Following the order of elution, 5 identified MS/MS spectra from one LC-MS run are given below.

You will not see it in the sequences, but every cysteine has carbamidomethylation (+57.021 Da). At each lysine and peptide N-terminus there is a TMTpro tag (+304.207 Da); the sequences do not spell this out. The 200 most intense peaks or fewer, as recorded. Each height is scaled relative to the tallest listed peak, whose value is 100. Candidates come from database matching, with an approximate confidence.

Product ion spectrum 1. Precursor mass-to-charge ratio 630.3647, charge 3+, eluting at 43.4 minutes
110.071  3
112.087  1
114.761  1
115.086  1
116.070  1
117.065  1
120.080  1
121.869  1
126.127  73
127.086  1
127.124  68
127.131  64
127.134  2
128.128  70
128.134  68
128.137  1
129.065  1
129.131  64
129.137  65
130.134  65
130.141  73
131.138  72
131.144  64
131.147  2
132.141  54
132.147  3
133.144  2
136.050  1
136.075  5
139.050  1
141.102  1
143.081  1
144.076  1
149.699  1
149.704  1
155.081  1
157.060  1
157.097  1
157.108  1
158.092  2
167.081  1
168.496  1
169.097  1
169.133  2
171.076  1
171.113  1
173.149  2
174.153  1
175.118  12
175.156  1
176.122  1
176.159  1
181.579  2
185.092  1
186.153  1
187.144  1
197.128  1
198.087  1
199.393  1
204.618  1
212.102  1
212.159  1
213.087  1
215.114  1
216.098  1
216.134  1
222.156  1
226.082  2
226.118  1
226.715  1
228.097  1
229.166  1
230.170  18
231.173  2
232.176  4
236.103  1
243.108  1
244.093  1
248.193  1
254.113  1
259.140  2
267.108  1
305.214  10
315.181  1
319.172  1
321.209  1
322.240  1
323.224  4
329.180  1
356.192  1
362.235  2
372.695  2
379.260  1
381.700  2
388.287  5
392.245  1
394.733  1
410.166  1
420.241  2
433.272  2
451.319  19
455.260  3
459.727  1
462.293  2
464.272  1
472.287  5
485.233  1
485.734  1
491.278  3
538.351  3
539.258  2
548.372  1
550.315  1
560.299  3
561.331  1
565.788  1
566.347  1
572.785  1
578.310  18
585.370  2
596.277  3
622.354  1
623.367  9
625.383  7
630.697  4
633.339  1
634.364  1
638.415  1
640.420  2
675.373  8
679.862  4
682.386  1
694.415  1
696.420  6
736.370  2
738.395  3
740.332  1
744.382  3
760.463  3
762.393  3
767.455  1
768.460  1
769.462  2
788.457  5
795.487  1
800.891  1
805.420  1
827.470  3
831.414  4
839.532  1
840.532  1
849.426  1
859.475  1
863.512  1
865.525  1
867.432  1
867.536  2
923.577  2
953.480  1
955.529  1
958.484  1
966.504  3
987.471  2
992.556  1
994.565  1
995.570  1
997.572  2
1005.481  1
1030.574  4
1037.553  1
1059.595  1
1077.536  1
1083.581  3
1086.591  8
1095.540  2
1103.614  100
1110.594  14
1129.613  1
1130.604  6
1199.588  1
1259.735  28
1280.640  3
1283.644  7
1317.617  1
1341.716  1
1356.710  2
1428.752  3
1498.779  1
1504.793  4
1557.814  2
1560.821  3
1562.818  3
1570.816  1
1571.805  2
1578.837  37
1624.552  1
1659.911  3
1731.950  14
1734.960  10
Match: GKEVEDGDK
Posterior probability: 90%
Modified residues: only the fixed ones; Calculated monoisotopic mass: 1888.0723 Da
Ion assignments: 126.127 (tag reporter); 127.124 (tag reporter); 127.131 (tag reporter); 127.134 (tag reporter); 128.128 (tag reporter); 128.134 (tag reporter); 128.137 (tag reporter); 129.131 (tag reporter); 129.137 (tag reporter); 130.134 (tag reporter); 130.141 (tag reporter); 131.138 (tag reporter); 131.144 (tag reporter); 131.147 (tag reporter); 132.141 (tag reporter); 132.147 (tag reporter); 133.144 (tag reporter); 305.214 (whole tag); 362.235 (b1); 451.319 (y1); 462.293 (b3(2+)); 566.347 (y2); 623.367 (y3); 738.395 (y4); 849.426 (y5-H2O); 867.432 (y5); 923.577 (b3); 966.504 (y6); 1077.536 (y7-H2O); 1095.540 (y7)
Probable second peptide in the scan: QQNLPVTR (2+), giving 175.118 (y1); 472.287 (y4); 561.331 (b2); 585.370 (y5); 675.373 (b3); 788.457 (b4); 827.470 (y7)

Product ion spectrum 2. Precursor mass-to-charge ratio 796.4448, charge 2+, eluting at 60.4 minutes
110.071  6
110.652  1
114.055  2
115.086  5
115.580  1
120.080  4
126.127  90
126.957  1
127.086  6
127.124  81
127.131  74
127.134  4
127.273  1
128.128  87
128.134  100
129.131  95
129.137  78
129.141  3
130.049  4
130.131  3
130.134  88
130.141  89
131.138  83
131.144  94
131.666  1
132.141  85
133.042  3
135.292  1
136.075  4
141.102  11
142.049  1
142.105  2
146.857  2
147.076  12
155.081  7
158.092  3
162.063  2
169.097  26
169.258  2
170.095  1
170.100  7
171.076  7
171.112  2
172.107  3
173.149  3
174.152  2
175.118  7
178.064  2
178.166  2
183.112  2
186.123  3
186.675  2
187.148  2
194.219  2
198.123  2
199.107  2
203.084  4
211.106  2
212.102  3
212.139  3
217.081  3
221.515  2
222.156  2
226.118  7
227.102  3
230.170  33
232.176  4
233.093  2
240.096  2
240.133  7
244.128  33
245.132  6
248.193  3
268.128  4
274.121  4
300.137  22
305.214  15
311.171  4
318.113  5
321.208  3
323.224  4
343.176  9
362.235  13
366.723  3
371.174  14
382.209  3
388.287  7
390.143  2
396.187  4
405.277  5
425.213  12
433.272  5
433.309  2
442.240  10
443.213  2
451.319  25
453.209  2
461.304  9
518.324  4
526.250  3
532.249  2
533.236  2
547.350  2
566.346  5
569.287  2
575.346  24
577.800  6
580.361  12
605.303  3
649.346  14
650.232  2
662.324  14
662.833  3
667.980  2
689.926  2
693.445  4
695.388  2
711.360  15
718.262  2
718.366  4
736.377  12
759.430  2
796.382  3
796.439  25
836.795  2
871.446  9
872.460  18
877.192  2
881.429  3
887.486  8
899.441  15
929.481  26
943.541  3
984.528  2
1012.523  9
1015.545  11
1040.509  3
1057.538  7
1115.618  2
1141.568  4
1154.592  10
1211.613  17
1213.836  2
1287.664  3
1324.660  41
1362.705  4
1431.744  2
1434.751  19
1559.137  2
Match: GATDSYIEK
Posterior probability: 99%
Modified residues: only the fixed ones; Calculated monoisotopic mass: 1590.8750 Da
Ion assignments: 126.127 (tag reporter); 127.124 (tag reporter); 127.131 (tag reporter); 127.134 (tag reporter); 128.128 (tag reporter); 128.134 (tag reporter); 129.131 (tag reporter); 129.137 (tag reporter); 129.141 (tag reporter); 130.131 (tag reporter); 130.134 (tag reporter); 130.141 (tag reporter); 131.138 (tag reporter); 131.144 (tag reporter); 132.141 (tag reporter); 136.075 (immonium Y); 305.214 (whole tag); 362.235 (b1); 405.277 (a2); 433.272 (b2); 433.309 (y1-H2O); 451.319 (y1); 580.361 (y2); 649.346 (b4); 693.445 (y3); 718.366 (b5-H2O); 736.377 (b5); 796.439 (precursor(2+)); 871.446 (a6); 881.429 (b6-H2O); 899.441 (b6); 943.541 (y5); 984.528 (a7); 1012.523 (b7); 1141.568 (b8)

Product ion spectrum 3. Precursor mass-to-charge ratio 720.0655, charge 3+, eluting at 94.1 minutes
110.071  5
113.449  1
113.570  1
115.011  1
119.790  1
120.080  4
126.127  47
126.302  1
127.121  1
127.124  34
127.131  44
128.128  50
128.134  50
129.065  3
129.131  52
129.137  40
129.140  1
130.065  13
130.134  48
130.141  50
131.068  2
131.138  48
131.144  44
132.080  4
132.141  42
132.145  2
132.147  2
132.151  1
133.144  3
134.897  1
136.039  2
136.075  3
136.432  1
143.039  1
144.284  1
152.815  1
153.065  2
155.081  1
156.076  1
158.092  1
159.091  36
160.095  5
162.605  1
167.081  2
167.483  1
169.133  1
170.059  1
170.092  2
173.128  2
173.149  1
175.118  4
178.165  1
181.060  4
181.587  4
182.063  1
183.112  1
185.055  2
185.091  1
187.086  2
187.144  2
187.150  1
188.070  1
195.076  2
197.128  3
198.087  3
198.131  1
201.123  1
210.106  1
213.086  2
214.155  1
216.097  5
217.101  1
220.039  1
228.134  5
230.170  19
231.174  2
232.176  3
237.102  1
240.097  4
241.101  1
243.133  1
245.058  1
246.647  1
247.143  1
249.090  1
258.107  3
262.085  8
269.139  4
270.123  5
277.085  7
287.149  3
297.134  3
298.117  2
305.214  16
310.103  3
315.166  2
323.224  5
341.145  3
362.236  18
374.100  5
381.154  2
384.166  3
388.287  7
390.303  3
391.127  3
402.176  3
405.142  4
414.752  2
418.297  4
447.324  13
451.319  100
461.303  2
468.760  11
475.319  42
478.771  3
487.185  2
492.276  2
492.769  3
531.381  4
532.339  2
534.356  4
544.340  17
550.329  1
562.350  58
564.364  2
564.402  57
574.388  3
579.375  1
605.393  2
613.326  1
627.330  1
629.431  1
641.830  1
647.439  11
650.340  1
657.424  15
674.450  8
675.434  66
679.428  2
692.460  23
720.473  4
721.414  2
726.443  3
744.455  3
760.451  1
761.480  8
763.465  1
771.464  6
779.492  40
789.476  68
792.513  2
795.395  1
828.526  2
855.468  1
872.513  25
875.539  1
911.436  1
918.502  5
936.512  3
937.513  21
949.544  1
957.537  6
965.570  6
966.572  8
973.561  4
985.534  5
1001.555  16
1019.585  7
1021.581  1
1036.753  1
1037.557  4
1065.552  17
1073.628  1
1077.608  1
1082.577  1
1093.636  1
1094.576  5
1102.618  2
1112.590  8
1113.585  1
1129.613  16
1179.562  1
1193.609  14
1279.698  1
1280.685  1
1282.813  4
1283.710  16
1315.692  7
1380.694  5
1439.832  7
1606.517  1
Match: GISLNM[Oxidation]EQWSQLK
Posterior probability: 99%
Modified residues: oxidation on M6; Calculated monoisotopic mass: 2157.1749 Da
Ion assignments: 126.127 (tag reporter); 127.121 (tag reporter); 127.124 (tag reporter); 127.131 (tag reporter); 128.128 (tag reporter); 128.134 (tag reporter); 129.131 (tag reporter); 129.137 (tag reporter); 129.140 (tag reporter); 130.134 (tag reporter); 130.141 (tag reporter); 131.138 (tag reporter); 131.144 (tag reporter); 132.141 (tag reporter); 132.145 (tag reporter); 132.147 (tag reporter); 132.151 (tag reporter); 133.144 (tag reporter); 159.091 (immonium W); 160.095 (immonium W 13C); 173.128 (IS-CO internal); 183.112 (IS-H2O internal); 198.087 (SQ-H2O internal); 201.123 (IS internal); 216.097 (SQ internal); 217.101 (SQ internal 13C); 228.134 (LN internal); 240.097 (EQ-H2O internal); 241.101 (EQ-H2O internal 13C); 249.090 (M[Oxidation]E-CO internal); 258.107 (EQ internal); 262.085 (NM[Oxidation] internal); 277.085 (M[Oxidation]E internal); 305.214 (whole tag); 315.166 (SLN internal); 362.236 (b1); 384.166 (QWS-H2O internal); 391.127 (NM[Oxidation]E internal); 402.176 (QWS internal); 405.142 (M[Oxidation]EQ internal); 447.324 (a2); 451.319 (y1); 475.319 (b2); 534.356 (a3); 544.340 (b3-H2O); 562.350 (b3); 564.402 (y2); 647.439 (a4); 657.424 (b4-H2O); 674.450 (y3-H2O); 675.434 (b4); 692.460 (y3); 761.480 (y4-H2O); 771.464 (b5-H2O); 779.492 (y4); 789.476 (b5); 872.513 (b6-CH4SO); 918.502 (b6-H2O); 936.512 (b6); 965.570 (y5); 1001.555 (b7-CH4SO); 1037.557 (a7); 1065.552 (b7); 1093.636 (y6); 1129.613 (b8-CH4SO); 1193.609 (b8); 1315.692 (b9-CH4SO)

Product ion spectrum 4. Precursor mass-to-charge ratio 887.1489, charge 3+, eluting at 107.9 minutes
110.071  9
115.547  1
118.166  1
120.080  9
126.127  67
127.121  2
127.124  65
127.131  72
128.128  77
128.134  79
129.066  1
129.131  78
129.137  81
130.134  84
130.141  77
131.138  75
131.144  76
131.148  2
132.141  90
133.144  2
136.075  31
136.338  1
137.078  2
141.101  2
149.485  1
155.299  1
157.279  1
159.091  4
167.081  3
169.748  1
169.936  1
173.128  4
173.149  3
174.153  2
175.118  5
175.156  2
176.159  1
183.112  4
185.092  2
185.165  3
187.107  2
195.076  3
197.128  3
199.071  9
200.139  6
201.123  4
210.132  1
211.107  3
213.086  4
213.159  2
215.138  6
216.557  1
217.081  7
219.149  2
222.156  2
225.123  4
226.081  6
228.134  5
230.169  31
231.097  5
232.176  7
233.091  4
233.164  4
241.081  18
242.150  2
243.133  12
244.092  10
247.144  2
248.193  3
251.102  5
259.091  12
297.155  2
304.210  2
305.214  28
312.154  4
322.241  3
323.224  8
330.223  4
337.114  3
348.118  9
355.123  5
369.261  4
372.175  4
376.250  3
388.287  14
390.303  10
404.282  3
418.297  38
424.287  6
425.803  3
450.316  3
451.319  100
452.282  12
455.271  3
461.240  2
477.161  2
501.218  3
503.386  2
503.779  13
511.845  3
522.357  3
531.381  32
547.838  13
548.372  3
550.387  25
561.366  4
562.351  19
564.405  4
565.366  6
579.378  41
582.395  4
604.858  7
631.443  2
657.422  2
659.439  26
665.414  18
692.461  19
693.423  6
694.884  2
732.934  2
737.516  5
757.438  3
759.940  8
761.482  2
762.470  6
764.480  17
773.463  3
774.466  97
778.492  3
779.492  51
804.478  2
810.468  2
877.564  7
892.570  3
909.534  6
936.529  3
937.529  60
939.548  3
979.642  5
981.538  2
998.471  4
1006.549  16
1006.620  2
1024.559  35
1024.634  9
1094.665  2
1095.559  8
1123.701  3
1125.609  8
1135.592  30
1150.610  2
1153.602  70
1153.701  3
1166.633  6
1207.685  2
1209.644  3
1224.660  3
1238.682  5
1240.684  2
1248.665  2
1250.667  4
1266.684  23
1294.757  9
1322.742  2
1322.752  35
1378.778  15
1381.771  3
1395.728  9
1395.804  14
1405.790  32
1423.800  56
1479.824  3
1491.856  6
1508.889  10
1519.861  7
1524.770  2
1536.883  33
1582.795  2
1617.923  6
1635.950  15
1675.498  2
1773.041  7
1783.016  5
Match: LLQDYSELEEENISLQK
Posterior probability: 99%
Modified residues: only the fixed ones; Calculated monoisotopic mass: 2658.4249 Da
Ion assignments: 126.127 (tag reporter); 127.121 (tag reporter); 127.124 (tag reporter); 127.131 (tag reporter); 128.128 (tag reporter); 128.134 (tag reporter); 129.131 (tag reporter); 129.137 (tag reporter); 130.134 (tag reporter); 130.141 (tag reporter); 131.138 (tag reporter); 131.144 (tag reporter); 131.148 (tag reporter); 132.141 (tag reporter); 133.144 (tag reporter); 136.075 (immonium Y); 137.078 (immonium Y 13C); 173.128 (IS-CO internal); 183.112 (IS-H2O internal); 199.071 (SE-H2O internal); 200.139 (NI-CO internal); 201.123 (IS internal); 215.138 (EL-CO internal); 217.081 (SE internal); 225.123 (EL-H2O internal); 228.134 (NI internal); 231.097 (EE-CO internal); 233.091 (YS-H2O internal); 241.081 (EE-H2O internal); 242.150 (LQ internal); 243.133 (EL internal); 244.092 (QD internal); 251.102 (YS internal); 259.091 (EE internal); 305.214 (whole tag); 372.175 (ELE internal); 390.303 (a1); 418.297 (b1); 451.319 (y1); 501.218 (ELEE internal); 503.386 (a2); 531.381 (b2); 561.366 (y2-H2O); 562.351 (y2-NH3); 579.378 (y2); 631.443 (a3); 659.439 (b3); 692.461 (y3); 757.438 (b4-NH3); 761.482 (y4-H2O); 762.470 (y4-NH3); 774.466 (b4); 779.492 (y4); 892.570 (y5); 909.534 (a5); 937.529 (b5); 1006.549 (b6-H2O); 1006.620 (y6); 1024.559 (b6); 1125.609 (a7); 1135.592 (b7-H2O); 1153.602 (b7); 1248.665 (b8-H2O); 1266.684 (b8); 1395.728 (b9); 1524.770 (b10)

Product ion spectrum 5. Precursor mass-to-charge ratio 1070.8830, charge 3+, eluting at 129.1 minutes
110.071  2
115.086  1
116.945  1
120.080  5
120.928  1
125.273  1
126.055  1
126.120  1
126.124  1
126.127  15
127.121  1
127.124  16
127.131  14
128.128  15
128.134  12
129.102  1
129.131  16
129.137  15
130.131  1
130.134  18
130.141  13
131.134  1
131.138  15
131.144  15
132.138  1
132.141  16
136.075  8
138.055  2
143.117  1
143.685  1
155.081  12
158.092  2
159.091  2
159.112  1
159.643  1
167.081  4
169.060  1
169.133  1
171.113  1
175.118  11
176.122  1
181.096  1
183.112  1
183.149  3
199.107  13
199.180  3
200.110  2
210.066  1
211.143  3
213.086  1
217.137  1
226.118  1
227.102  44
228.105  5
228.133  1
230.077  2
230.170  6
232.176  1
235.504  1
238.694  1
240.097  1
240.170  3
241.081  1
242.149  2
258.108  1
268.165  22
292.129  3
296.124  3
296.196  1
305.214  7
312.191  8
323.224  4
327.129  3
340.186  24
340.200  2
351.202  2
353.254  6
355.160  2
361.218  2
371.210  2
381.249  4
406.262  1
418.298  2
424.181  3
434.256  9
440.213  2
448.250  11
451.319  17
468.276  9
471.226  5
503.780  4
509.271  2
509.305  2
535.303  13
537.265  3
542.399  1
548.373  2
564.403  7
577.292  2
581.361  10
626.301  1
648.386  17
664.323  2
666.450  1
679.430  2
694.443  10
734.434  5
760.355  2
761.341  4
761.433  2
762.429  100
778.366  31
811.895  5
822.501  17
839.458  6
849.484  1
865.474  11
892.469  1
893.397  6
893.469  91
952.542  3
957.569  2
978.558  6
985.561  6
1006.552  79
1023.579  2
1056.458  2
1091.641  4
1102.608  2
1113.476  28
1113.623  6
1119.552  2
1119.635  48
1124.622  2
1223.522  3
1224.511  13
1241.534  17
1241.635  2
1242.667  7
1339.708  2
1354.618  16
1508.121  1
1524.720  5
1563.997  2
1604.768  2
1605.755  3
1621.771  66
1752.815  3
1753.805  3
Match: ETLNMLLPEIMPGLIQGYDNSESSVR
Posterior probability: 99%
Modified residues: only the fixed ones; Calculated monoisotopic mass: 3209.6273 Da
Ion assignments: 126.120 (tag reporter); 126.124 (tag reporter); 126.127 (tag reporter); 127.121 (tag reporter); 127.124 (tag reporter); 127.131 (tag reporter); 128.128 (tag reporter); 128.134 (tag reporter); 129.131 (tag reporter); 129.137 (tag reporter); 130.131 (tag reporter); 130.134 (tag reporter); 130.141 (tag reporter); 131.134 (tag reporter); 131.138 (tag reporter); 131.144 (tag reporter); 132.138 (tag reporter); 132.141 (tag reporter); 136.075 (immonium Y); 143.117 (GL-CO internal); 155.081 (PG internal); 158.092 (y1-NH3); 171.113 (GL internal); 175.118 (y1); 176.122 (y1 13C); 183.149 (LP-CO internal); 199.107 (PE-CO internal); 200.110 (PE-CO internal 13C); 211.143 (LP internal); 227.102 (PE internal); 228.105 (PE internal 13C); 228.133 (LN internal); 230.077 (DN internal); 242.149 (IQ internal); 268.165 (PGL internal); 305.214 (whole tag); 340.186 (LPE internal); 361.218 (y3); 381.249 (PGLI internal); 406.262 (a1); 434.256 (b1); 448.250 (y4); 471.226 (PEIM internal); 509.305 (PGLIQ internal); 535.303 (b2); 577.292 (y5); 648.386 (b3); 664.323 (y6); 734.434 (a4); 760.355 (y7-H2O); 761.341 (y7-NH3); 762.429 (b4); 778.366 (y7); 865.474 (a5); 893.397 (y8); 893.469 (b5); 978.558 (a6); 1006.552 (b6); 1056.458 (y9); 1091.641 (a7); 1102.608 (b7-NH3); 1113.476 (y10); 1119.635 (b7); 1223.522 (y11-H2O); 1224.511 (y11-NH3); 1241.534 (y11); 1354.618 (y12); 1524.720 (y14); 1621.771 (y15); 1752.815 (y16); 1753.805 (y16 13C)

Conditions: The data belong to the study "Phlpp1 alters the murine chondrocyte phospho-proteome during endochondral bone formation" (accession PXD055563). Species sampled: Mus musculus. Sample details: material: chondrocytes; extract: total protein (unenriched); fraction: 11. Protease used: trypsin. Spectrometer: Orbitrap Fusion Lumos.